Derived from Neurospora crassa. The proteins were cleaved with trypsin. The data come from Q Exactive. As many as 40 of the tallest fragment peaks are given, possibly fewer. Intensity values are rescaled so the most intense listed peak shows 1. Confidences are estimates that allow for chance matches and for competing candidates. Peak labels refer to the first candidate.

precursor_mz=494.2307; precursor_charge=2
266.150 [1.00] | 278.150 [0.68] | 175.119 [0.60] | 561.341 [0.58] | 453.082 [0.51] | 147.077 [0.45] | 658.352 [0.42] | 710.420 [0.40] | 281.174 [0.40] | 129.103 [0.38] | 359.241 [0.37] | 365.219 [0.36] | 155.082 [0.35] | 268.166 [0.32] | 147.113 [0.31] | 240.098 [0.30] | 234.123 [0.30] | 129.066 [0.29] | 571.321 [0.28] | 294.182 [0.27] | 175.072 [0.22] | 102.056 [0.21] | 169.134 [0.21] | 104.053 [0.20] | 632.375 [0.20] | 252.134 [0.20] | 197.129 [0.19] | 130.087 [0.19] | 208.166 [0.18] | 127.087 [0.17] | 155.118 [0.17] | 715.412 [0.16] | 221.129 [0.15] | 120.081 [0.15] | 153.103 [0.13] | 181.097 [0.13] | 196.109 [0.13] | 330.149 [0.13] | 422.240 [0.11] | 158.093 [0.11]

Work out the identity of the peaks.
y1 +K 147.113
y2 +F 294.182
y3 +A 365.219
y5 +PV 561.341
y5 2+ 281.174
y6 +A 632.375
b2 +SS 175.072
y1-H2O 129.103
y1-NH3 130.087
y7-H3PO4 715.412
a2 147.077
APV internal 268.166
imm F 120.081

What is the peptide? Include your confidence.
SST(ph)APVAFK
Posterior probability: 90%
Also possible: -

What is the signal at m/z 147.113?
For m/z 147.113, the assignment is y1: the last residue (K), charge 1+.

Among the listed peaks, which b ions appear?
b2.

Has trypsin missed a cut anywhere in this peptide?
No site was missed.